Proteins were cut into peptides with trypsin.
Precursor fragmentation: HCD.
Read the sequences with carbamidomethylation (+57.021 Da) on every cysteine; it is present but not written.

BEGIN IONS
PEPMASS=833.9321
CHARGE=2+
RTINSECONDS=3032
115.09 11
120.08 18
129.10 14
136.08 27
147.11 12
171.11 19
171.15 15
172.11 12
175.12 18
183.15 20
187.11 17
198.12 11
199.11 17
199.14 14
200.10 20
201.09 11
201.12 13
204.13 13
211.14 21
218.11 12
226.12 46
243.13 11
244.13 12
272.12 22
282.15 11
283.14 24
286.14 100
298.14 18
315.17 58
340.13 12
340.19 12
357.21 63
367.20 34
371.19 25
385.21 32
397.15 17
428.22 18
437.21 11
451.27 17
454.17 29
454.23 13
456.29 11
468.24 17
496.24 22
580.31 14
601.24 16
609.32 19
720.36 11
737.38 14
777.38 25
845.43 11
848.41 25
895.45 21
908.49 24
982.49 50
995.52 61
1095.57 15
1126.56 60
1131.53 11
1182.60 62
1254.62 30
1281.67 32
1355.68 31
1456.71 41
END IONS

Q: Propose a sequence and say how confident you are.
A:
1. LPTTQMSSQLEYLR, probability 0.99

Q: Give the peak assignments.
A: immonium Y (136.08), y1 (175.12), a2 (183.15), b2 (211.14), internal QLE (371.19), internal PTTQ (428.22), y3 (451.27), y4 (580.31), y12-NH3++ (720.36), y13++ (777.38), y7 (908.49), y8 (995.52), y9 (1126.56), y10 (1254.62), y11 (1355.68), y12 (1456.71)

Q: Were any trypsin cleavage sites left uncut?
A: There are none.

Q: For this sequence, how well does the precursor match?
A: The calculated value is m/z 833.9271, and the resulting error is +6.0 ppm.

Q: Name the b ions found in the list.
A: b2.